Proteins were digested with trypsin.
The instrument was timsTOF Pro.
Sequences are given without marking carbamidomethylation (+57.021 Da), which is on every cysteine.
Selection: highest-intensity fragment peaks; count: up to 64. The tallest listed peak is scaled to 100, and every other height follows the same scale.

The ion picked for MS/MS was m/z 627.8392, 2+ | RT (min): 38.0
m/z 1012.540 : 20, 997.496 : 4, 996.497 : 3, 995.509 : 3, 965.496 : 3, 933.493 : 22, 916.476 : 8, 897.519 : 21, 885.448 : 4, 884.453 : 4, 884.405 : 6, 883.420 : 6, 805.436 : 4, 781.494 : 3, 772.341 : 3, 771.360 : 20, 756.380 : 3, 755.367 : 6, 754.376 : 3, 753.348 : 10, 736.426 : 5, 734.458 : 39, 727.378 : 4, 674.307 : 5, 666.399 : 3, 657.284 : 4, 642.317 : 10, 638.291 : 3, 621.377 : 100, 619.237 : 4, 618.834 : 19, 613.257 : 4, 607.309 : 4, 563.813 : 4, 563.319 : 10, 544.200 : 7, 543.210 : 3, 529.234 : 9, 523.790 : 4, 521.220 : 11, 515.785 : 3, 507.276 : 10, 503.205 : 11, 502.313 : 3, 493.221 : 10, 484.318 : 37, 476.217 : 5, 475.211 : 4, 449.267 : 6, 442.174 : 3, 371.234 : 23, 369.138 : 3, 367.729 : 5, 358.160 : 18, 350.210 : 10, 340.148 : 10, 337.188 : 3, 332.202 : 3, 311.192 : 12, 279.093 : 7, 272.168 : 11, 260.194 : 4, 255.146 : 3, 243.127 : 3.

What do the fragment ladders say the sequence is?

Converting the precursor at m/z 627.8392 (2+) to neutral mass gives 1253.664 Da.

y ladder from the C-terminus, baseline water + proton = 19.018:
y2 272.168: +253.150 = maybe P + R; order not shown
y3 371.234: +99.066 = V
y4 484.318: +113.084 = L/I
y5 621.377: +137.059 = H
y6 734.458: +113.081 = L/I
y7 897.519: +163.061 = Y
y8 1012.540: +115.021 = D
Remainder from the last y ion to MH+: 242.13 = maybe E + L/I, or K + N; order not shown

b ladder as read from the N-terminus, with a proton (1.007) as the base:
b2 243.127: +242.120 = maybe E + L/I, or K + N, or N + Q; order not shown
b3 358.160: +115.033 = D
b4 521.220: +163.060 = Y
b6 771.360: +250.140 = maybe H + L/I; order not shown
b7 884.453: +113.093 = L/I
The whole peptide (MH+ - H2O) lies 352.21 above the last b ion, matching a gap of unknown composition

Putting the steps together: (242.120 Da)DYLHLV(253.150 Da). This is not a full sequence. L = Leu or Ile.

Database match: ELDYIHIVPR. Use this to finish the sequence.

EL accounts for the 242.120 gap (calc. 242.127).
PR accounts for the 253.150 gap (calc. 253.154).
The whole peptide comes to 1253.677 Da, against 1253.664 measured.

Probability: 99%
What each peak is: b2+ at 243.127, y2-NH3+ at 255.146, y2+ at 272.168, DY internal at 279.093, y5++ at 311.192, b3-H2O+ at 340.148, b3+ at 358.160, y6++ at 367.729, y3+ at 371.234, y7++ at 449.267, y4+ at 484.318, a4+ at 493.221, b4-H2O+ at 503.205, b4+ at 521.220, DYIH internal at 529.234, y9++ at 563.319, precursor-H2O++ at 618.834, y5+ at 621.377, y6+ at 734.458, b6-H2O+ at 753.348, b6+ at 771.360, b7+ at 884.453, y7+ at 897.519, b8-H2O+ at 965.496, y8-NH3+ at 995.509, y8+ at 1012.540